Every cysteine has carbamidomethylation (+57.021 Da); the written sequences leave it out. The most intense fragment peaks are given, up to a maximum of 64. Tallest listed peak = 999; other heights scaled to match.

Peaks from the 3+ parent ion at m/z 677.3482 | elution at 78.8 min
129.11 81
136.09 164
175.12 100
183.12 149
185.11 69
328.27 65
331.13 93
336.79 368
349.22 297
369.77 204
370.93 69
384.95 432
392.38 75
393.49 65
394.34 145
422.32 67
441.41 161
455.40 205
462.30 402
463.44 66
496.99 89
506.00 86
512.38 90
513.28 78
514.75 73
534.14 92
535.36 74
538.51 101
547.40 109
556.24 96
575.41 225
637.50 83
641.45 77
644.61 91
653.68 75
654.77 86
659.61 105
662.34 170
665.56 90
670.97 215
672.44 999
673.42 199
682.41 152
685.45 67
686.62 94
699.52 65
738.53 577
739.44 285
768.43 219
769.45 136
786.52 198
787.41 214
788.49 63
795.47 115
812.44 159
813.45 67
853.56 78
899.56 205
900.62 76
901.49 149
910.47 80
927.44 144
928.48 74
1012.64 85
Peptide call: QWRDLLDTTNDPIISSR
How sure: confident, 99%
PTMs: none; Formula: C87H140N26O30; Matched intensity: 44%; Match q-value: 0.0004
Marked peaks:
y1 175.12
y3 349.22
y4 462.30
y5 575.41
y6 672.44
y6++ 336.79
y7 787.41
y7++ 394.34
y8 901.49
b5 699.52
b6 812.44
b7 927.44
b8++ 514.75
b5-NH3 682.41
b6-NH3 795.47
b7-NH3 910.47
b8-H2O++ 506.00
b11-H2O++ 670.97
y4 isotope 463.44
y6 isotope 673.42
y7 isotope 788.49
b6 isotope 813.45

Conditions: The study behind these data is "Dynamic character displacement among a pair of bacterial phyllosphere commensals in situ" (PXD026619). The study covers Rhizobium sp. Leaf68 and Sphingomonas sp. Leaf257. Peptides were produced with trypsin as the protease. Spectra were acquired by HCD fragmentation; the instrument was Orbitrap Fusion. Fragment masses are of low resolution, good to about 0.5 m/z.